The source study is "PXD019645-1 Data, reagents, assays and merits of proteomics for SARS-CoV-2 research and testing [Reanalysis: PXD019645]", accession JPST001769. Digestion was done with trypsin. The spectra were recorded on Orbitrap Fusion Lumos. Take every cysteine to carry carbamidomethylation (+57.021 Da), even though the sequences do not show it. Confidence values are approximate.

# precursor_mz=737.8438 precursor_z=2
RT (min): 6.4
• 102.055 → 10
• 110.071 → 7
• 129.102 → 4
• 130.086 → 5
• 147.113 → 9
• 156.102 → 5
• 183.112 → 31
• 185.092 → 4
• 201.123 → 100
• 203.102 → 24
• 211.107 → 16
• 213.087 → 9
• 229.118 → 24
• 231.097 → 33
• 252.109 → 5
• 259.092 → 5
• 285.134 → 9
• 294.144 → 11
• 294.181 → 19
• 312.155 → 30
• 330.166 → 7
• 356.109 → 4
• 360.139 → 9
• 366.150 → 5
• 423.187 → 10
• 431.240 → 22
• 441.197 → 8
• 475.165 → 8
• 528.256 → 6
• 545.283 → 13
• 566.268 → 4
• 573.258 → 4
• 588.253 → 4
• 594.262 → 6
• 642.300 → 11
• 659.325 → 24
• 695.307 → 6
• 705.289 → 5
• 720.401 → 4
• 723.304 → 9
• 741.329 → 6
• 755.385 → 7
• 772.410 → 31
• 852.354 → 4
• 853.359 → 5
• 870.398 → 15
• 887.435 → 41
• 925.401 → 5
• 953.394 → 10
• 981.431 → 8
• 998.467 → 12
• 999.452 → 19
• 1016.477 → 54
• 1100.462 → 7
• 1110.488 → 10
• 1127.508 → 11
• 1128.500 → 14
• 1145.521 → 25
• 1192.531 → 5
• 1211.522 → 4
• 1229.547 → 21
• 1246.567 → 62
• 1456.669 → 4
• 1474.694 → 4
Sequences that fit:
1. EVTEEDLNNHFK [99%]
Elemental formula: C63H95N17O24 | Mass error: -0.4 ppm | Explained intensity: 80% | Cleavages seen: 10 of 11 | Order taken from the database: E1-V2
Peak identities: 102.055 is a1 | 110.071 is imm. H | 129.102 is y1-H2O | 130.086 is y1-NH3 | 147.113 is y1 | 201.123 is a2 | 203.102 is TE-CO internal | 211.107 is b2-H2O | 213.087 is TE-H2O internal | 229.118 is b2 | 231.097 is TE internal | 252.109 is NH internal | 259.092 is EE internal | 285.134 is HF internal | 294.181 is y2 | 312.155 is b3-H2O | 330.166 is b3 | 360.139 is TEE internal | 366.150 is NNH internal | 431.240 is y3 | 441.197 is b4-H2O | 475.165 is TEED internal | 528.256 is y4-NH3 | 545.283 is y4 | 573.258 is y9 2+ | 588.253 is b5 | 642.300 is y5-NH3 | 659.325 is y5 | 755.385 is y6-NH3 | 772.410 is y6 | 887.435 is y7 | 998.467 is y8-H2O | 999.452 is y8-NH3 | 1016.477 is y8 | 1127.508 is y9-H2O | 1128.500 is y9-NH3 | 1145.521 is y9 | 1229.547 is y10-NH3 | 1246.567 is y10